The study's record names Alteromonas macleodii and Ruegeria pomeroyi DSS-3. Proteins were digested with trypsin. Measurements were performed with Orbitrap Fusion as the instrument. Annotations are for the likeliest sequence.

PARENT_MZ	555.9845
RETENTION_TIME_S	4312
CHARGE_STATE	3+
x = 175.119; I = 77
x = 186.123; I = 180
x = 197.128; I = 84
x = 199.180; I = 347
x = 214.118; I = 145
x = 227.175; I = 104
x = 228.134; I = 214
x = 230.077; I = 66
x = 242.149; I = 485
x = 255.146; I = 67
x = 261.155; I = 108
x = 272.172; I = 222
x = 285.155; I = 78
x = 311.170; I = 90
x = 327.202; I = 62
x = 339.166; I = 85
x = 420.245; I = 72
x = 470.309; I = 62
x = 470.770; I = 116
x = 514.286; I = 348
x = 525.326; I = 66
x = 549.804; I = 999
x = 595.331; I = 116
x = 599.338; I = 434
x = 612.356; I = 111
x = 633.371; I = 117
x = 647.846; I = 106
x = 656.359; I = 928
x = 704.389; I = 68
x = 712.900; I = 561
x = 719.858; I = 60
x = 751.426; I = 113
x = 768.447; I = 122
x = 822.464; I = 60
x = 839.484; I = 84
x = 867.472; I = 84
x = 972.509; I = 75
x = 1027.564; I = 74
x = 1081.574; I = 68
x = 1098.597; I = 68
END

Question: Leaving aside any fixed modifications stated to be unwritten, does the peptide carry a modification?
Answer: No, there is none to report.

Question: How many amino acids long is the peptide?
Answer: 17 residues long.

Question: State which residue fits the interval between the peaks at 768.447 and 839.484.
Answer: The peaks are 71.037 apart, matching alanine (A) with residue mass 71.037.

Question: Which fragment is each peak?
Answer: 549.804 y11²⁺; 656.359 y13²⁺; 712.900 y14²⁺; 242.149 b3; 599.338 y12²⁺; 514.286 y10²⁺; 199.180 int(IL-CO); 272.172 y2; 228.134 int(LN); 186.123 int(NV-CO); 214.118 int(NV); 768.447 y7; 595.331 y5-NH3; 470.770 y9²⁺; 751.426 y7-NH3; 612.356 y5; 647.846 y13-NH3²⁺; 227.175 int(IL); 839.484 y8; 285.155 int(NVA); 175.119 y1; 1027.564 y10; 420.245 y8²⁺; 704.389 y14-NH3²⁺; 1098.597 y11; 1081.574 y11-NH3; 255.146 y2-NH3; 525.326 y4; 327.202 int(LNV); 822.464 y8-NH3

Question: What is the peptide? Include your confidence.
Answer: GAILNVASTAGVSPRPR (confidence 99%)

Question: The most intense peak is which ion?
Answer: The peak at m/z 549.804 is y11²⁺: the last 11 residues (ASTAGVSPRPR), charge 2+.

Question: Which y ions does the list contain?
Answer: y1, y2, y4, y5, y7, y8, y9, y10, y11, y12, y13 and y14.